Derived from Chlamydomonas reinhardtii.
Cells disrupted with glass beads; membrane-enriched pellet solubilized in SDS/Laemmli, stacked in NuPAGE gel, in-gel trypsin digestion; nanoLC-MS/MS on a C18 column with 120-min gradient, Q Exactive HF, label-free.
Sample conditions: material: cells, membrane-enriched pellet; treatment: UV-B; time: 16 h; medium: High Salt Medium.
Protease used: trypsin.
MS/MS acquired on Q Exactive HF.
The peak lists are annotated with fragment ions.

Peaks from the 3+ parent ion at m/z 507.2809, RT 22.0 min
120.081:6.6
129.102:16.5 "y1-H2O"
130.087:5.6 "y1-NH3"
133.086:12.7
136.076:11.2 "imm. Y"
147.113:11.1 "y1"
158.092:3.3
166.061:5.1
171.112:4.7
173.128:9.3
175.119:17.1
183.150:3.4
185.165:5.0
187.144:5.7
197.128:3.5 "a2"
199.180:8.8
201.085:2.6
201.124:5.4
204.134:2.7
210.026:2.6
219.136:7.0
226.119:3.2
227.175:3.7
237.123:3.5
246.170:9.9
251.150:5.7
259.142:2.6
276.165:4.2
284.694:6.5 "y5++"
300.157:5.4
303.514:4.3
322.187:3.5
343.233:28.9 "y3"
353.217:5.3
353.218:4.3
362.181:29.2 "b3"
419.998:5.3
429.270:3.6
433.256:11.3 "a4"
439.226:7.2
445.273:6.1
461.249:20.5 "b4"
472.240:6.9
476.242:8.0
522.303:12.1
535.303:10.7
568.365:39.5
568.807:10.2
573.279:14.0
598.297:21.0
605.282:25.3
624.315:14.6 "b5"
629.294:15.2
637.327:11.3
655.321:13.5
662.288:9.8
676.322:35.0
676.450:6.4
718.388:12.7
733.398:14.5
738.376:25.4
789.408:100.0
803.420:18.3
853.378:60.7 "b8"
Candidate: (pyro)-QIHVYGDGVPKPVK
Certainty: confident
Alternative assignments: none found
Calculated monoisotopic mass: 1518.8195 Da
Mass error: +0.9 ppm
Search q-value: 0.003
Source protein: RNA helicase (CHLRE_01g028200v5, A0A2K3E6J3)
Protein positions: 41-54
Species: Chlamydomonas reinhardtii
Measured neutral mass: 1518.821 Da
Stretches of unproven order: Q1-H3, G6-G8, P10-K11, P12-V13